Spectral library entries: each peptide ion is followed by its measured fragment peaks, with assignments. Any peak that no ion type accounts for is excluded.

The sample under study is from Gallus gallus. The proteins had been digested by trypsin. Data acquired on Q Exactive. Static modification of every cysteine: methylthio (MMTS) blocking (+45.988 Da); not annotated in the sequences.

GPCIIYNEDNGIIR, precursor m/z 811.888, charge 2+
[127.086,19] <a2>
[136.076,8] <immonium Y>
[155.082,33] <b2>
[175.119,15] <y1>
[219.062,3] <internal-PC-CO>
[247.057,8] <internal-PC>
[271.176,2] <y2-NH3>
[288.203,5] <y2>
[304.078,52] <b3>
[360.141,5] <internal-PCI>
[389.168,37] <a4>
[417.163,18] <b4>
[458.307,4] <y4>
[502.251,13] <a5>
[530.242,6] <b5>
[572.352,23] <y5>
[687.376,13] <y6>
[816.420,14] <y7>
[913.438,3] <y8-NH3>
[930.464,33] <y8>
[1076.495,5] <y9-NH3>
[1093.528,100] <y9>
[1189.574,3] <y10-NH3>
[1206.613,65] <y10>
[1319.693,11] <y11>
[1468.687,8] <y12>
Probability: 0.99